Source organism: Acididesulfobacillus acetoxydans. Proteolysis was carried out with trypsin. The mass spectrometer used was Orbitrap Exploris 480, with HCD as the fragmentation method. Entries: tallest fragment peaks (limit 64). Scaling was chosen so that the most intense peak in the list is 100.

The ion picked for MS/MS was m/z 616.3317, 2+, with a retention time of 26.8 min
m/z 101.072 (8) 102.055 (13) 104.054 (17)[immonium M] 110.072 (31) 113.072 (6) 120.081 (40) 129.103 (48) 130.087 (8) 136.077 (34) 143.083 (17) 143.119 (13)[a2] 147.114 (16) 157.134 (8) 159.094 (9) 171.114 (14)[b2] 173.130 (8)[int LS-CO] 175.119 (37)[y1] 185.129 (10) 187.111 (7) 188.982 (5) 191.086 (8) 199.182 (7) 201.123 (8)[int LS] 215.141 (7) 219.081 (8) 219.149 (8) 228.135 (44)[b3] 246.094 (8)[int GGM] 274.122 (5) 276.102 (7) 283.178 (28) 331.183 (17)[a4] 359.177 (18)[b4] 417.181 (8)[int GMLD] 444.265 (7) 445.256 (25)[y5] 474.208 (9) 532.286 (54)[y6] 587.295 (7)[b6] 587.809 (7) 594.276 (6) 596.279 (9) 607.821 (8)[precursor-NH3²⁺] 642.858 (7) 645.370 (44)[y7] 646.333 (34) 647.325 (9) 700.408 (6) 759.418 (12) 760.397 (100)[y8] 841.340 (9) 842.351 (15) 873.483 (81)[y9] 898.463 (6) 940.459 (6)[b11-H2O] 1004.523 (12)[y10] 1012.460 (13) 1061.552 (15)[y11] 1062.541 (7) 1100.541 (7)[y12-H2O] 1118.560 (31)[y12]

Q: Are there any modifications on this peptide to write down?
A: None to report.

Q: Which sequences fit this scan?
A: {"LGGMLDLSGGGVR": "99%"}

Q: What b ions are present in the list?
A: b2, b3, b4 and b6.

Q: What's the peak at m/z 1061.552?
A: The signal at m/z 1061.552 is annotated y11: the last 11 residues (GMLDLSGGGVR), charge 1+.

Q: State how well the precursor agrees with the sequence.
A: The expected m/z is 616.3268, making the error +7.9 ppm.

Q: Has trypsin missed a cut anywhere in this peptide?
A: Count: 0.